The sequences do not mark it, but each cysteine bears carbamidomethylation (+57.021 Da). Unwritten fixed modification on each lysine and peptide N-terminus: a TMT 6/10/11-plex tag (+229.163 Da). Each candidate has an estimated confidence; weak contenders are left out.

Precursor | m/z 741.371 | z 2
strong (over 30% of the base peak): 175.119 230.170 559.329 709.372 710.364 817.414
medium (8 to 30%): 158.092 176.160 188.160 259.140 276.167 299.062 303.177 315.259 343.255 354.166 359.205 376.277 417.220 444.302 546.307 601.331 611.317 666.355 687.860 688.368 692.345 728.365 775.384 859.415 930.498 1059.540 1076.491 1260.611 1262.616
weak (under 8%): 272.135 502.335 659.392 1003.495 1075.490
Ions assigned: 175.119: y1, 276.167: y2, 343.255: b1, 444.302: b2, 559.329: b3, 688.368: b4, 817.414: b5, 930.498: b6, 1059.540: b7, 158.092: y1-NH3, 259.140: y2-NH3, 359.205: y3-CH4SO, 601.331: y5-CH4SO, 859.415: y7-CH4SO, 1075.490: y9-CH4SO, 315.259: a1, 709.372: precursor-CH4SO^2, 230.170: intact tag, 1076.491: y9-CH4SO+i
Proposed peptide: LTDEEIEM[Oxidation]TR [secure, 99%]
Molecular formula: C58[13C]4H105N14[15N]O24S | Calculated mass: 1480.7282 Da | Intensity explained: 64% | Bonds covered: 9 of 9 | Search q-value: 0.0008 | From protein: Mitochondrial-processing peptidase subunit alpha (Pmpca, Q9DC61) | Location: 175-184 | Neutral mass: 1480.727 Da

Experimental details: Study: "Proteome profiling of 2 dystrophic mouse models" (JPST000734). Sampled organism(s): Mus musculus. The proteins underwent trypsin digestion. Instrument: Q Exactive (fragmentation by HCD).